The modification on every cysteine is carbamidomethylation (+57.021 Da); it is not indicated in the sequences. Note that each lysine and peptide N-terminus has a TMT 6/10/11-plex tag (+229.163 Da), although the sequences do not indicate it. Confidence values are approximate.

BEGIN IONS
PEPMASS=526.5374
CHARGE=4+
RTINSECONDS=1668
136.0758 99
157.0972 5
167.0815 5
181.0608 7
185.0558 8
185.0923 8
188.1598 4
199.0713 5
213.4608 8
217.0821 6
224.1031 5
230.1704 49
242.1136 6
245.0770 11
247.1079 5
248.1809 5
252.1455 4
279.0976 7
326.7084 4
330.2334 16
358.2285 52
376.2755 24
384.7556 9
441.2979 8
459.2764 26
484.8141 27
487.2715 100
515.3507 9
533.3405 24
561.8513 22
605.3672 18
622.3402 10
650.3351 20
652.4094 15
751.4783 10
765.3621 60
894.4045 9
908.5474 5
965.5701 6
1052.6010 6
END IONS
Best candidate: QEYDESGPSIVHRK
Probability: 99%
Runners-up: none in contention
Elemental formula: C86[13C]8H149N23[15N]2O29
Matched intensity: 92%
Backbone bonds with an ion: 11 of 13
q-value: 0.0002
Order taken from the database: V11-R13
Labelled peaks: 376.2755: y(1), 384.7556: y(4)++, 441.2979: y(5)++, 484.8141: y(6)++, 533.3405: y(7)++, 561.8513: y(8)++, 605.3672: y(9)++, 358.2285: b(1), 487.2715: b(2), 650.3351: b(3), 765.3621: b(4), 894.4045: b(5), 515.3507: y(2)-NH3, 652.4094: y(3)-NH3, 326.7084: y(3)-NH3++, 751.4783: y(4)-NH3, 330.2334: a(1), 459.2764: a(2), 622.3402: a(3), 157.0972: int. PS-CO, 167.0815: int. PS-H2O, 185.0923: int. PS, 199.0713: int. ES-H2O, 217.0821: int. ES, 224.1031: int. SGP-H2O, 242.1136: int. SGP, 245.0770: int. DE, 279.0976: int. YD, 136.0758: Imm-Y, 230.1704: tag ion

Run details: Derived from Mus musculus. Sample conditions: run type: fraction series; material: hippocampus; time: 12 months of age; extract: RIPA-insoluble fraction (8 M urea, 2% SDS); tmt mix: wild type and N40K transgenic; fraction: 33. The protease here was trypsin. Fragment spectra were generated by HCD and measured on Q Exactive HF.